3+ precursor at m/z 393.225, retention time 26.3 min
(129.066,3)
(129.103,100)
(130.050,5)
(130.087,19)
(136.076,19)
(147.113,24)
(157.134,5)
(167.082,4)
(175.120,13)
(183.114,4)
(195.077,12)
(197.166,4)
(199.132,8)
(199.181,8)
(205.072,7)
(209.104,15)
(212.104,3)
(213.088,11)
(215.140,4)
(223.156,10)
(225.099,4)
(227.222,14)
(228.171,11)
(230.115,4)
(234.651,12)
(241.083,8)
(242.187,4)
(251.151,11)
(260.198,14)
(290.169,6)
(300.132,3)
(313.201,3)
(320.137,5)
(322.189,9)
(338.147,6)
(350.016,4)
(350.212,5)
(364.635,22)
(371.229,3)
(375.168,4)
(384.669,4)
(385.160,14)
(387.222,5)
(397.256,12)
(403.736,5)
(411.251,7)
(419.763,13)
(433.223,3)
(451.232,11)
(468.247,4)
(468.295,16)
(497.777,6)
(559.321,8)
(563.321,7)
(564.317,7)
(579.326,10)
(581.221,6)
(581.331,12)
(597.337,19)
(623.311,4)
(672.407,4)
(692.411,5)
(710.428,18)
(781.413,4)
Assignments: y1-H2O at 129.103 | y1-NH3 at 130.087 | y1 at 147.113 | y3²⁺ at 199.132 | a2 at 213.088 | y4²⁺ at 234.651 | b2 at 241.083 | y2-H2O at 242.187 | y2 at 260.198 | y5-H2O²⁺ at 290.169 | y8³⁺ at 313.201 | int EAH-H2O at 320.137 | int AHI at 322.189 | int EAH at 338.147 | y9³⁺ at 350.212 | int KLE at 371.229 | parent-H2O³⁺ at 387.222 | y3 at 397.256 | y7-NH3²⁺ at 411.251 | y7²⁺ at 419.763 | int LEAH at 451.232 | b4 at 468.247 | y4 at 468.295 | b5-H2O at 563.321 | y5-H2O at 579.326 | b5 at 581.331 | y5 at 597.337 | y6-H2O at 692.411 | y6 at 710.428 | b7 at 781.413
Top hit: EE[-18.0106]VKLEAHIK
Estimated confidence: 50%
Also possible: E[-18.0106]EVKLEAHIK [40%]
The doubt is over which residue is modified.

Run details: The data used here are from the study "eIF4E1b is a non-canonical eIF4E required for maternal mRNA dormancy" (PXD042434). The sample was sourced from Danio rerio. The study asks how the germline-specific cap-binding protein eIF4E1b stores and represses maternal mRNAs in zebrafish. Interaction partners were identified by anti-GFP immunoprecipitation with mass spectrometry from oocytes and embryos expressing GFP-tagged eIF4E1b or eIF4E1c, with wild-type lysates as bead controls. TMT proteomics of embryo stages and proteomics of mutant gonads were also performed. Protease for the digest: trypsin. For these spectra the fragmentation method was HCD.